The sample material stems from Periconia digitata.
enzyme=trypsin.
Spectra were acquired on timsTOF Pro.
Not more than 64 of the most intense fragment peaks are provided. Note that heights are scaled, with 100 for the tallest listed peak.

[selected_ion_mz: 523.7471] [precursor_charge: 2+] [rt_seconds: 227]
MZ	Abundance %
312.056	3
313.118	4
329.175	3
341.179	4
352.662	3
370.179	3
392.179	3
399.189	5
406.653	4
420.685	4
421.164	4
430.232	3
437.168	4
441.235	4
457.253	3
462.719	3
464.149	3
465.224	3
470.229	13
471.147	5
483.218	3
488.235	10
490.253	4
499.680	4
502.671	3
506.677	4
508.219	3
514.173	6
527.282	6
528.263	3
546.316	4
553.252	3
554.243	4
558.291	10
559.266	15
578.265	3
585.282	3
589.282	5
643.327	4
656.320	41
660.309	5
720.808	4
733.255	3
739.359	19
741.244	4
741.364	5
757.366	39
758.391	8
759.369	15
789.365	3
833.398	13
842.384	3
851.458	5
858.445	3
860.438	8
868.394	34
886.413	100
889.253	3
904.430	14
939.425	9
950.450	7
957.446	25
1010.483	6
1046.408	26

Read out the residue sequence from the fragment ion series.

For the precursor at m/z 523.7471 in charge state 2+, the neutral mass is 1045.480 Da.

y ions: C-terminus first, starting mass water plus a proton (19.018):
y? 559.266: +540.248 = a gap, left open
y? 660.309: +101.043 = T
y? 789.365: +129.056 = E
Beyond the last y ion, up to the whole peptide (MH+): 257.12 = a gap, perhaps A + W, or E + K

b ladder as read from the N-terminus, with a proton (1.007) as the base:
b? 488.235: +487.228 = a gap, left open
b? 585.282: +97.047 = P
b? 656.320: +71.038 = A
b? 757.366: +101.046 = T
b? 886.413: +129.047 = E
b? 957.446: +71.033 = A
Subtract the last b ion from the whole peptide (MH+, less water): 71.03 = A

What the steps support is [257.12]ETPATEAA; they leave the rest open.

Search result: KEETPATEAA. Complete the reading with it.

257.12 = KE (calculated 257.138)
Calculated mass 1045.493 Da; observed 1045.480 Da.

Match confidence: 0.99
Matched peaks: 370.179 [b7-H2O 2+]; 470.229 [b4-H2O]; 488.235 [b4]; 559.266 [y6]; 585.282 [b5]; 656.320 [b6]; 660.309 [y7]; 739.359 [b7-H2O]; 757.366 [b7]; 789.365 [y8]; 868.394 [b8-H2O]; 886.413 [b8]; 939.425 [b9-H2O]; 957.446 [b9]